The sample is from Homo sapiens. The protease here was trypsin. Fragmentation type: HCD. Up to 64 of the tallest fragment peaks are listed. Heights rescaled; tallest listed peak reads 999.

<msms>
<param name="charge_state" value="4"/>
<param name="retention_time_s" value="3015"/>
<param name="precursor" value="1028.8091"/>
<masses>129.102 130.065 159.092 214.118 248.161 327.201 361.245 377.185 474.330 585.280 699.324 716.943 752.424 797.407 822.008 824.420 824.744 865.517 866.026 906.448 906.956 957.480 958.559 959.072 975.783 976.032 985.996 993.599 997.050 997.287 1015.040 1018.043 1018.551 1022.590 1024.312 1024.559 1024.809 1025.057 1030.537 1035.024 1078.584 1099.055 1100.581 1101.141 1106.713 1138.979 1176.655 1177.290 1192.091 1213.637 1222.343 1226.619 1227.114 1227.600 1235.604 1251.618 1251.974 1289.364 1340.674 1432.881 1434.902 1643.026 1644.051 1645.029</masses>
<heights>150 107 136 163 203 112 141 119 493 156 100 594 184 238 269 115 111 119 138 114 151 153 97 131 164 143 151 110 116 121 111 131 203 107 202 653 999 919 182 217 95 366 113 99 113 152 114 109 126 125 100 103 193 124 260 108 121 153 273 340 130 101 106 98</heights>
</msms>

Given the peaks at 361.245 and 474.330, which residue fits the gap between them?
Spacing 113.085 -> leucine or isoleucine (L/I), residue mass 113.084.

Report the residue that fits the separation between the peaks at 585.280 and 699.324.
Taking the difference yields 114.044, in agreement with asparagine (N), residue mass 114.043.

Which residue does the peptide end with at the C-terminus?
Residue: lysine (K).

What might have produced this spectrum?
VNYAHNGKQYRYVFATGVQWSPIPTKIIKYDILTK
Estimated probability: 0.99

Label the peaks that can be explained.
m/z 129.10: y1-H2O+
m/z 159.09: imm(W)
m/z 214.12: b2+
m/z 248.16: y2+
m/z 327.20: internal-PTK
m/z 361.25: y3+
m/z 377.19: b3+
m/z 474.33: y4+
m/z 585.28: b5+
m/z 699.32: b6+
m/z 716.94: y12++
m/z 752.42: y6+
m/z 797.41: b13++
m/z 822.01: y14++
m/z 865.52: y15++
m/z 866.03: y15++ 13C
m/z 906.45: b15++
m/z 906.96: b15++ 13C
m/z 958.56: y16++
m/z 993.60: y8+
m/z 1022.59: y17++
m/z 1024.31: p-H2O++++
m/z 1024.56: p-NH3++++
m/z 1024.81: p-NH3++++ 13C
m/z 1025.06: p-NH3++++ 13C2
m/z 1035.02: b18++
m/z 1099.06: b19++
m/z 1176.66: y30+++
m/z 1192.09: b20++
m/z 1213.64: b31+++
m/z 1222.34: y31+++
m/z 1226.62: b21-H2O++
m/z 1227.11: b21-H2O++ 13C
m/z 1235.60: b21++
m/z 1340.67: b23++
m/z 1432.88: y12+
m/z 1643.03: y14+

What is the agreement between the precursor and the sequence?
The calculated m/z comes out at 1028.8085, for an error of +0.6 ppm.

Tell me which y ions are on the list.
y2, y3, y4, y6, y8, y12, y14, y15, y16, y17, y30 and y31.

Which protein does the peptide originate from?
Beta,beta-carotene 15,15'-dioxygenase (BCO1, Q9HAY6), residues 409 to 443.

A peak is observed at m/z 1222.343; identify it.
The peak at m/z 1222.343 belongs to y31+++, i.e. the last 31 residues (HNGKQYRYVFATGVQWSPIPTKIIKYDILTK), charge 3+.